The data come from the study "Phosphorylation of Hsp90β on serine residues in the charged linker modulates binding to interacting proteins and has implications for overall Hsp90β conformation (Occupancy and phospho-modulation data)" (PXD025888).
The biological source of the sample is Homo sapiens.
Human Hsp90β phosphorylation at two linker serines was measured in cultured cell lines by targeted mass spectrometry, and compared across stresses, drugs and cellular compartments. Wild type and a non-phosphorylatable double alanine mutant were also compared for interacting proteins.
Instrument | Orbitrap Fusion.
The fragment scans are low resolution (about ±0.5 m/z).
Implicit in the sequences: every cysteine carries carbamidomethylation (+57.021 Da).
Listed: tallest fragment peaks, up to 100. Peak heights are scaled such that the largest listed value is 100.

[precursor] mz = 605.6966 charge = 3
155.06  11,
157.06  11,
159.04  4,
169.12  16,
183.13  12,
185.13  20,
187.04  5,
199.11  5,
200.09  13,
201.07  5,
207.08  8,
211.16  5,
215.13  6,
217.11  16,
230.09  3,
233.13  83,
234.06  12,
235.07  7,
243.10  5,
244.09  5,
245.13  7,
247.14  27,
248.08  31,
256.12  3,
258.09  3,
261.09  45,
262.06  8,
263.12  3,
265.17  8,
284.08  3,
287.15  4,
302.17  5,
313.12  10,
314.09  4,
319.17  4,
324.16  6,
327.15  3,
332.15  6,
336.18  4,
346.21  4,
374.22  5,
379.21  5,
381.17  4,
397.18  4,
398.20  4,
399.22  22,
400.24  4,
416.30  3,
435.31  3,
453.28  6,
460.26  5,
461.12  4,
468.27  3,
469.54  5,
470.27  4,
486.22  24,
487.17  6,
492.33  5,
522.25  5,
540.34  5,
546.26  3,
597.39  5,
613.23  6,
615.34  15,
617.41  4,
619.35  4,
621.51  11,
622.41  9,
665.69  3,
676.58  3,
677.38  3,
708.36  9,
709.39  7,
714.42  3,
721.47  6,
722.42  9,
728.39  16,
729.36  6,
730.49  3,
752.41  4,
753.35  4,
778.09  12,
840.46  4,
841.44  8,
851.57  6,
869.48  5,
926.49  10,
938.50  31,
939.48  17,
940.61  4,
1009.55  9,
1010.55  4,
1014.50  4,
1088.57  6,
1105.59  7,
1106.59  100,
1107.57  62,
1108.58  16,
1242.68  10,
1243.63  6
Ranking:
1. IFLAQK[Label:13C(6)15N(2)]PAPLLESPFK[Label:13C(6)15N(2)] 99%
Chemical formula: C76[13C]12H139N15[15N]4O21
Mass error: +0.2 ppm
Cleavages seen: 14 of 15
Protein: AP-3 complex subunit beta-1 (AP3B1, O00203)
Residues: 597-612
Species: Homo sapiens
Order taken from the database: A4-Q5
Ion assignments: 155.06 [y1]; 200.09 [y3++]; 233.13 [a2]; 243.10 [b2-H2O]; 261.09 [b2]; 302.17 [y2]; 346.21 [a3]; 374.22 [b3]; 381.17 [y3-H2O]; 399.22 [y3]; 400.24 [y3 isotope]; 468.27 [y4-H2O]; 486.22 [y4]; 487.17 [y4 isotope]; 615.34 [y5]; 721.47 [y13++]; 728.39 [y6]; 729.36 [y6 isotope]; 778.09 [y14++]; 841.44 [y7]; 851.57 [y15++]; 938.50 [y8]; 939.48 [y8 isotope]; 1009.55 [y9]; 1010.55 [y9 isotope]; 1106.59 [y10]; 1107.57 [y10 isotope]; 1242.68 [y11]; 1243.63 [y11 isotope]